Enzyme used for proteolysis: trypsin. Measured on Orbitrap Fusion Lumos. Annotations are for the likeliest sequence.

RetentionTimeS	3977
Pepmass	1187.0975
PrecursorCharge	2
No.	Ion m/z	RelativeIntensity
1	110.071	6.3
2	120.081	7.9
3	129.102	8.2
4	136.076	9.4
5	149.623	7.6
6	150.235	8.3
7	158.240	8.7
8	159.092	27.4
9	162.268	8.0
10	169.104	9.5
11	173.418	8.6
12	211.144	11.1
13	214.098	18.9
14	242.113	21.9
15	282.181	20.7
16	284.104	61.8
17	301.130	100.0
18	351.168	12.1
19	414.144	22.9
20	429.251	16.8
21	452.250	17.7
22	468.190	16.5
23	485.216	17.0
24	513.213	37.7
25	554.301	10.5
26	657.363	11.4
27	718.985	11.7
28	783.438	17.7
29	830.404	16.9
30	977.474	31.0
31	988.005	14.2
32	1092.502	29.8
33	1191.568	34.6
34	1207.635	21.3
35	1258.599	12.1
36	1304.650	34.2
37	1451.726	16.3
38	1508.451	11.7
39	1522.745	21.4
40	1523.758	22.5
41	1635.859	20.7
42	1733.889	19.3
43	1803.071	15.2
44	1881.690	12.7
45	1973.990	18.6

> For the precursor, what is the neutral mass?
In daltons, 2372.180, from (m/z − 1.00728) × 2.

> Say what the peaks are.
* 120.08 = F immonium
* 129.10 = y1-H2O
* 136.08 = Y immonium
* 159.09 = W immonium
* 211.14 = PI internal
* 242.11 = PGS internal
* 282.18 = PIA internal
* 284.10 = b2-NH3
* 301.13 = b2
* 429.25 = PIAF internal
* 452.25 = PGSPI internal
* 830.40 = y7
* 977.47 = y8
* 1092.50 = y9
* 1191.57 = y10
* 1304.65 = y11
* 1451.73 = y12
* 1522.75 = y13
* 1523.76 = y13 isotope
* 1635.86 = y14
* 1973.99 = y18

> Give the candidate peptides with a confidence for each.
WNVPGSPIAFLVDFQSFYASK
Estimated confidence: 98%